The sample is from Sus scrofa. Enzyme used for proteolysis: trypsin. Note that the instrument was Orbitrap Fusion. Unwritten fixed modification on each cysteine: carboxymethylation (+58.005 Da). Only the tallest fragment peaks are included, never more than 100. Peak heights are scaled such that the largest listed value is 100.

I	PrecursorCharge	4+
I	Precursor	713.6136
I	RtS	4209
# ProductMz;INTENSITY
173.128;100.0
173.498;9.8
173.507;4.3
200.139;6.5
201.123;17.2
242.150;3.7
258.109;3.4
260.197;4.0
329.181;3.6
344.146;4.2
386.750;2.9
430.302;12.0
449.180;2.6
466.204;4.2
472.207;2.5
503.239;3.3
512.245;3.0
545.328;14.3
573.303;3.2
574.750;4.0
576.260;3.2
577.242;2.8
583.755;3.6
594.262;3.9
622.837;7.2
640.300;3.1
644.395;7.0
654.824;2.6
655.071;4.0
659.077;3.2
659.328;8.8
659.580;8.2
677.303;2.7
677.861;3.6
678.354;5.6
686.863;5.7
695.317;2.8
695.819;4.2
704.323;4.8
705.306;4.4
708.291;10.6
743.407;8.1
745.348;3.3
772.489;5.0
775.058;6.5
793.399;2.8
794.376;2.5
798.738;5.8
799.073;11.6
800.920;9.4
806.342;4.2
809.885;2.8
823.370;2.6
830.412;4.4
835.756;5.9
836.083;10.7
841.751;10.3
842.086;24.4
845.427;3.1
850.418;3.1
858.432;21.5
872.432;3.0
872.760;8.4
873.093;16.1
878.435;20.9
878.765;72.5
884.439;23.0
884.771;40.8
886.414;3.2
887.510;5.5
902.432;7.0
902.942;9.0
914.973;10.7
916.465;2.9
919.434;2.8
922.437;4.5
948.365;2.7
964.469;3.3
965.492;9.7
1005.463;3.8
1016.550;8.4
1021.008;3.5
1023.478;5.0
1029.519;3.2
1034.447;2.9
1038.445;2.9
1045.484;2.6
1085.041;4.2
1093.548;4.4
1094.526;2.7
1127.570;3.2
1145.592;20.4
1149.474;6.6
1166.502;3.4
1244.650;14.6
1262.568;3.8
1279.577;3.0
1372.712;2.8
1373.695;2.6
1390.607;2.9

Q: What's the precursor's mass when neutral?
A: Subtract 1.00728 from the m/z and multiply the result by 4: 2850.425 Da.

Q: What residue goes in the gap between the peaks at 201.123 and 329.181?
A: The step is 128.058; glutamine (Q) has residue mass 128.059 and matches it.

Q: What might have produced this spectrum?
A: SLQEAHQQTLDDLQVEEDKVN[Deamidated]GLIK 99%

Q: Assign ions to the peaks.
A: 260.197 (y2); 430.302 (y4); 545.328 (y5); 644.395 (y6); 772.489 (y7); 386.750 (y7++); 887.510 (y8); 1016.550 (y9); 1145.592 (y10); 573.303 (y10++); 1244.650 (y11); 622.837 (y11++); 1372.712 (y12); 686.863 (y12++); 743.407 (y13++); 800.920 (y14++); 858.432 (y15++); 914.973 (y16++); 965.492 (y17++); 1029.519 (y18++); 1093.548 (y19++); 775.058 (y20+++); 798.738 (y21+++); 841.751 (y22+++); 884.439 (y23+++); 201.123 (b2); 329.181 (b3); 794.376 (b7); 922.437 (b8); 1023.478 (b9); 512.245 (b9++); 902.432 (b24+++); 1127.570 (y10-H2O); 677.861 (y12-H2O++); 678.354 (y12-NH3++); 1021.008 (y18-NH3++); 1085.041 (y19-NH3++); 1373.695 (y24-H2O++); 1005.463 (b9-H2O); 503.239 (b9-H2O++); 173.128 (a2); 242.150 (int(LQ)); 258.109 (int(QE)); 344.146 (int(LDD)); 466.204 (int(QEAH)); 799.073 (y21+++ isotope); 842.086 (y22+++ isotope); 884.771 (y23+++ isotope)

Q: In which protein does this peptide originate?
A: Myosin-13 (MYH13, A0A4X1SGN4), residues 1003 to 1027 (other genes whose proteins hold it: 4).

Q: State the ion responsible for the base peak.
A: The annotation at m/z 173.128 is a2, which stands for the first 2 residues (SL), charge 1+, minus CO.